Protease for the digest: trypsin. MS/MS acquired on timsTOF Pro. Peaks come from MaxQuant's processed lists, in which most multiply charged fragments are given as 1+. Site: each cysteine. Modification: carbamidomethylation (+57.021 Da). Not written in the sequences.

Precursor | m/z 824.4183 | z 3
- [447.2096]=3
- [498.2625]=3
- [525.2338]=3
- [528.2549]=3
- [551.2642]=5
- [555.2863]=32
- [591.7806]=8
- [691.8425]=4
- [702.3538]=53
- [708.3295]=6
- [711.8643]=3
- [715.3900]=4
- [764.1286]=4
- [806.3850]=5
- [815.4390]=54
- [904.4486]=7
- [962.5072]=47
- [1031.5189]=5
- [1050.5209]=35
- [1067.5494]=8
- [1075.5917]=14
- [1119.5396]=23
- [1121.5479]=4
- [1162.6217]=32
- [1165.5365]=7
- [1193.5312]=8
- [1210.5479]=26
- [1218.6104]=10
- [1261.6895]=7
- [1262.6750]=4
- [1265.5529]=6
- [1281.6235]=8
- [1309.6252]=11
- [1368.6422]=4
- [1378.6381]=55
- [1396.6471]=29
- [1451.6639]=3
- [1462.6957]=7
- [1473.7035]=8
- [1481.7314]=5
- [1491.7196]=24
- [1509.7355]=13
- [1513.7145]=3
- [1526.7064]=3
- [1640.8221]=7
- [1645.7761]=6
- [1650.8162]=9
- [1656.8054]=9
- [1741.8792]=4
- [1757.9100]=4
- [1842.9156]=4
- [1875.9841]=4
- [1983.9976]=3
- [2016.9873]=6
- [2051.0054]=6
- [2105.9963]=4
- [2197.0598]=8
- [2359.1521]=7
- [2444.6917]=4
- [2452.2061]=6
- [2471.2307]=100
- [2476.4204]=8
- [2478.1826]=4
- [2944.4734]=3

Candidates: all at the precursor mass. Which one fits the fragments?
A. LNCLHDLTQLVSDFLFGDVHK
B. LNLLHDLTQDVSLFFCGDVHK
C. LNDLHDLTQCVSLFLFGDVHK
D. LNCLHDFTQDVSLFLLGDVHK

The answer is C, LNDLHDLTQCVSLFLFGDVHK. Matched b and y ions by option: 7 for A, 3 for B, 16 for C and 2 for D.

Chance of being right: 0.99
Matched peaks:
mz,ion
498.2625,y4
555.2863,y5
702.3538,y6
708.3295,b6
815.4390,y7
904.4486,b8-H2O
962.5072,y8
1050.5209,b9
1075.5917,y9
1162.6217,y10
1193.5312,b10-NH3
1210.5479,b10
1261.6895,y11
1281.6235,a11
1309.6252,b11
1378.6381,b12-H2O
1396.6471,b12
1481.7314,a13
1491.7196,b13-H2O
1509.7355,b13
1650.8162,y14
1656.8054,b14
2471.2307,parent